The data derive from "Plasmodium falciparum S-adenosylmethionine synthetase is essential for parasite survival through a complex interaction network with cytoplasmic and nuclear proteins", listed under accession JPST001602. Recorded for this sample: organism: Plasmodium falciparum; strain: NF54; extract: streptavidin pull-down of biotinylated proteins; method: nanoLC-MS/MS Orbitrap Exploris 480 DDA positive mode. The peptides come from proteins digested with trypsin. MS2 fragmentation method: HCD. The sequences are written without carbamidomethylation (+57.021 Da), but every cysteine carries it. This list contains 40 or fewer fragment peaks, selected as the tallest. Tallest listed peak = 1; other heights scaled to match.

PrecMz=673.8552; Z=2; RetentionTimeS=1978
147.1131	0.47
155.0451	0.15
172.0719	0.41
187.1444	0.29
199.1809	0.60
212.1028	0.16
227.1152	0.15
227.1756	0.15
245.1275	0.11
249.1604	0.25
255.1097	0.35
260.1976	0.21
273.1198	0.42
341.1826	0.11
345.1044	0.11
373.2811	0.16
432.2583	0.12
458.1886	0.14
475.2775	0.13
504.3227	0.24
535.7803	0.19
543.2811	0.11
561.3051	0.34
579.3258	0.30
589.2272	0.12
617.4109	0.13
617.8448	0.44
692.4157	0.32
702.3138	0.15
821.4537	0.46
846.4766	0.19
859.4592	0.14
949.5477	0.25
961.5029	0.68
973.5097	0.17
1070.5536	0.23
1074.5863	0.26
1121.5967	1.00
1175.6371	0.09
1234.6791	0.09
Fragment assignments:
y1 +K 147.1131
y7 859.4592
y8 +N 973.5097
y9 +P 1070.5536
y9 2+ 535.7803
a2 249.1604
Match: IYPNFTSYITK, 90%
Modifications: none
Monoisotopic mass: 1345.6918 Da
Precursor error: +3.0 ppm
Precursor neutral mass: 1345.696 Da
Stretches of unproven order: I1-Y2, F5-T10